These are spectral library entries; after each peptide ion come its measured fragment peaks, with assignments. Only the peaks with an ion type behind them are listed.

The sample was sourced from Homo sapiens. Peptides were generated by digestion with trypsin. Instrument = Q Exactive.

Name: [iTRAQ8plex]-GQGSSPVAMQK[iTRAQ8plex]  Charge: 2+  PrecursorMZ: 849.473
101.07 112 Imm-Q
104.05 188 Imm-M
169.13 243 int PV-28
197.13 118 int PV
268.17 232 int PVA
305.21 398 intact tag
362.23 916 b1
451.31 999 y1
462.29 297 a2
490.29 737 b2
547.31 438 b3
561.36 129 y2-18
562.35 258 y2-17
579.37 195 y2
606.35 209 a4
616.33 248 b4-18
634.34 405 b4
693.38 320 y3-17
703.36 631 b5-18
710.41 356 y3
721.37 761 b5
781.45 348 y4
840.47 104 precursor-18(2+)
889.50 222 a7
917.50 540 b7
977.57 332 y6
988.53 656 b8
1119.58 271 b9
1208.65 118 y9
1247.63 140 b10
Confidence: 99%